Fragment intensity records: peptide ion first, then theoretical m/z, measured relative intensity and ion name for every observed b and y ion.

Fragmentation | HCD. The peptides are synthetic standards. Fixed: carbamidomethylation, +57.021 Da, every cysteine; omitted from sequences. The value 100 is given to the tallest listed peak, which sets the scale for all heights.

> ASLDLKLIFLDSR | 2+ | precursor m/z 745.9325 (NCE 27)
159.076 Th / 8 b2
175.119 Th / 12 y1
262.151 Th / 100 y2
377.178 Th / 6 y3
387.187 Th / 36 b4
490.262 Th / 12 y4
496.300 Th / 6 y8^2
500.271 Th / 27 b5
552.842 Th / 28 y9^2
610.356 Th / 74 y10^2
628.366 Th / 10 b6
637.330 Th / 48 y5
666.898 Th / 14 y11^2
710.414 Th / 16 y12^2
741.451 Th / 32 b7
750.414 Th / 56 y6
854.535 Th / 25 b8
863.499 Th / 65 y7
991.594 Th / 45 y8
1001.603 Th / 7 b9
1104.678 Th / 18 y9
1219.704 Th / 10 y10
1229.714 Th / 38 b11

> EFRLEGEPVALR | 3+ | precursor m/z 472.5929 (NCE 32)
175.119 Th / 14 y1
278.184 Th / 53 y5^2
288.203 Th / 5 y2
338.177 Th / 2 b5^2
359.240 Th / 37 y3
433.219 Th / 20 b3
458.309 Th / 30 y4
546.303 Th / 33 b4
555.361 Th / 100 y5
675.346 Th / 26 b5
684.404 Th / 2 y6
732.367 Th / 40 b6
741.425 Th / 8 y7
861.410 Th / 27 b7
870.468 Th / 2 y8

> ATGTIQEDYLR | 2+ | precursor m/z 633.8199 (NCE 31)
173.092 Th / 21 b2
175.119 Th / 23 y1
230.114 Th / 1 b3
288.203 Th / 9 y2
331.161 Th / 19 b4
412.201 Th / 6 y6^2
444.245 Th / 5 b5
451.266 Th / 18 y3
468.743 Th / 8 y7^2
519.267 Th / 1 y8^2
566.293 Th / 18 y4
572.304 Th / 2 b6
598.301 Th / 4 y10^2
695.336 Th / 50 y5
823.394 Th / 100 y6
936.479 Th / 44 y7
1037.526 Th / 10 y8
1094.548 Th / 37 y9
1195.595 Th / 2 y10

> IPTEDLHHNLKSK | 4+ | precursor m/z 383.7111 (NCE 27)
147.113 Th / 39 y1
211.144 Th / 5 b2
234.145 Th / 40 y2
288.500 Th / 8 y7^3
326.194 Th / 30 y8^3
362.240 Th / 6 y3
363.716 Th / 35 y6^2
432.246 Th / 23 y7^2
441.234 Th / 18 b4
473.584 Th / 100 y12^3
488.788 Th / 27 y8^2
529.257 Th / 5 b9^2
546.301 Th / 31 y9^2
556.261 Th / 9 b5
589.367 Th / 19 y5
610.823 Th / 35 y10^2
661.347 Th / 96 y11^2
726.426 Th / 30 y6
863.485 Th / 5 y7

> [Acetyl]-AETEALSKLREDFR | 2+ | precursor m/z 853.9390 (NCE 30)
175.119 Th / 6 y1
243.098 Th / 1 b2
322.187 Th / 100 y2
344.145 Th / 1 b3
437.214 Th / 3 y3
473.188 Th / 3 b4
544.225 Th / 6 b5
566.257 Th / 1 y4
617.849 Th / 8 y10^2
732.894 Th / 8 y12^2
744.341 Th / 1 b7
835.442 Th / 2 y6
1141.621 Th / 2 b10
1270.664 Th / 1 b11
1385.691 Th / 56 b12
1532.759 Th / 2 b13

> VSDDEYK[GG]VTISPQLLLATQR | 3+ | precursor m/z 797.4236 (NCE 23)
175.119 Th / 3 y1
187.108 Th / 5 b2
303.178 Th / 3 y2
404.225 Th / 16 y3
417.162 Th / 5 b4
475.262 Th / 32 y4
520.317 Th / 100 y9^2
546.204 Th / 8 b5
563.833 Th / 38 y10^2
576.264 Th / 6 b9^2
588.346 Th / 41 y5
620.375 Th / 4 y11^2
632.806 Th / 4 b10^2
670.898 Th / 10 y12^2
676.322 Th / 18 b11^2
701.430 Th / 34 y6
709.268 Th / 10 b6
720.433 Th / 6 y13^2
724.849 Th / 3 b12^2
788.878 Th / 13 b13^2
814.515 Th / 20 y7
841.502 Th / 12 y14^2
845.420 Th / 13 b14^2
901.962 Th / 7 b15^2
923.033 Th / 10 y15^2
942.573 Th / 6 y8
951.405 Th / 11 b7
958.504 Th / 3 b16^2
994.023 Th / 3 b17^2
1039.626 Th / 56 y9
1045.068 Th / 3 y17^2
1050.474 Th / 17 b8
1102.582 Th / 8 y18^2
1126.658 Th / 27 y10
1146.098 Th / 5 y19^2
1151.521 Th / 9 b9
1239.742 Th / 4 y11
1264.606 Th / 18 b10
1340.790 Th / 2 y12
1351.638 Th / 24 b11

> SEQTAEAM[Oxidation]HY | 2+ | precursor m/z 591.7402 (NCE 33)
182.081 Th / 12 y1
217.082 Th / 70 b2
319.140 Th / 100 y2
345.140 Th / 26 b3
446.188 Th / 12 b4
466.175 Th / 38 y3
517.225 Th / 6 b5
537.213 Th / 68 y4
666.255 Th / 51 y5
737.292 Th / 84 y6
838.340 Th / 69 y7
966.399 Th / 14 y8